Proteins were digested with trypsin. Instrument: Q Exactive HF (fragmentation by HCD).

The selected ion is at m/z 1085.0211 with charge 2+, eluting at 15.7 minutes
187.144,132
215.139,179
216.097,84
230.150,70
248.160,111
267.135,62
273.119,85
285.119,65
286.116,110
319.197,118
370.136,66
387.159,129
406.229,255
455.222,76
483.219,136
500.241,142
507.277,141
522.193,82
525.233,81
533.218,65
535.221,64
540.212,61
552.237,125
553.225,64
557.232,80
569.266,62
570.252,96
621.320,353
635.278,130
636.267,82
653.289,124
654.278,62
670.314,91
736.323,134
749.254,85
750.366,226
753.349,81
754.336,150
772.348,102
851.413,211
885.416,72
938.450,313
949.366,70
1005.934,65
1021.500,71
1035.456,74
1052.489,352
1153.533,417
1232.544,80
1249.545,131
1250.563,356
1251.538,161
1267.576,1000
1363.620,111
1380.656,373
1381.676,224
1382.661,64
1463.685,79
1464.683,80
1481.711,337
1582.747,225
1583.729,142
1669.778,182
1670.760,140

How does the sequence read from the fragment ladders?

Converting the precursor at m/z 1085.0211 (2+) to neutral mass gives 2168.028 Da.

The y series is read from the C-terminus and starts from water plus a proton (19.018):
y2 248.160: +229.142 = a gap that could be K + T
y3 319.197: +71.037 = A
y4 406.229: +87.032 = S
y5 507.277: +101.048 = T
y6 621.320: +114.043 = N
y7 750.366: +129.046 = E
y8 851.413: +101.047 = T
y9 938.450: +87.037 = S
y10 1052.489: +114.039 = N
y11 1153.533: +101.044 = T
y12 1267.576: +114.043 = N
y13 1380.656: +113.080 = L/I
y14 1481.711: +101.055 = T
y15 1582.747: +101.036 = T
y16 1669.778: +87.031 = S
Last y ion to MH+: 499.26 = a gap (residues unknown)

For the b series, read from the N-terminus and start from a proton (1.007):
b2 215.139: +214.132 = a gap that could be L/I + T
b? 500.241: +285.102 = a gap (residues unknown)

The steps fix {214.132}{285.102}STTLNTNSTENTSA{229.142}, where a mass stands for residues that they leave open. I and L are not distinguished.

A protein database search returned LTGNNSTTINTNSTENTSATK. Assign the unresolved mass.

The gap of 214.132 is LT, calculated 214.132.
The gap of 285.102 is GNN, calculated 285.107.
The gap of 229.142 is TK, calculated 229.143.
Calculated mass 2168.019 Da; observed 2168.028 Da.

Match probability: 0.99
Matched peaks: {"y2": 248.160, "y3": 319.197, "y4": 406.229, "y5": 507.277, "y6": 621.320, "y7": 750.366, "y8": 851.413, "y9": 938.450, "y10": 1052.489, "y11": 1153.533, "y12": 1267.576, "y13": 1380.656, "y14": 1481.711, "y15": 1582.747, "y16": 1669.778, "b2": 215.139, "b5": 500.241, "y2-H2O": 230.150, "y10-NH3": 1035.456, "y12-H2O": 1249.545, "y12-NH3": 1250.563, "y13-NH3": 1363.620, "y14-H2O": 1463.685, "y14-NH3": 1464.683, "b5-NH3": 483.219, "b6-H2O": 569.266, "b6-NH3": 570.252, "b7-H2O": 670.314, "b8-NH3": 772.348, "b9-NH3": 885.416, "a2": 187.144, "internal NT": 216.097, "internal TGN": 273.119, "internal GNN": 286.116, "internal TGNN": 387.159}